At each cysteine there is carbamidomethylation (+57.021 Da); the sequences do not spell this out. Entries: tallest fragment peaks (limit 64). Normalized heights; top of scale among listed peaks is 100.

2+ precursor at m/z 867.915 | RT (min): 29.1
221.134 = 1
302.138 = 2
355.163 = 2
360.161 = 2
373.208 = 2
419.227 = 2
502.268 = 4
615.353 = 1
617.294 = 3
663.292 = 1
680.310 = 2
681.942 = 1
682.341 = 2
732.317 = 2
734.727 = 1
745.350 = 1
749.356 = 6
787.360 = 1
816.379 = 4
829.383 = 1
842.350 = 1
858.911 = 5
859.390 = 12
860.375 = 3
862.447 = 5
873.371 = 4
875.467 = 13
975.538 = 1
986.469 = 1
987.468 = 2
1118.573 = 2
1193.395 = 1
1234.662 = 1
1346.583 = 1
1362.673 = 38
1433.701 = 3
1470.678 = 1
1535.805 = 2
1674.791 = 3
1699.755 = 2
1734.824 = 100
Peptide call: EATAPFDQPYLEPTR
Estimated confidence: 0.90
Mods: none
Monoisotopic mass: 1733.8261 Da
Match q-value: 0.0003
Precursor neutral mass: 1733.815 Da
Peak labels: {"302.14": "b3", "355.16": "b4-H2O", "502.27": "y4", "615.35": "y5", "617.29": "b6", "732.32": "b7", "858.91": "p-H2O++", "859.39": "p-NH3++", "860.38": "b8", "875.47": "y7", "1362.67": "y11", "1433.70": "y12"}

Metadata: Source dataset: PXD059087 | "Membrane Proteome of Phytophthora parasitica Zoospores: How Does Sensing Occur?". organism=Phytophthora nicotianae. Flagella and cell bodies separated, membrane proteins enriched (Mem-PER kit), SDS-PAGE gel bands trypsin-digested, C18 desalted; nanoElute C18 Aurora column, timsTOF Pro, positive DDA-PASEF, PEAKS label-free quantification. Proteins were subjected to digestion with trypsin. Acquired on timsTOF Pro.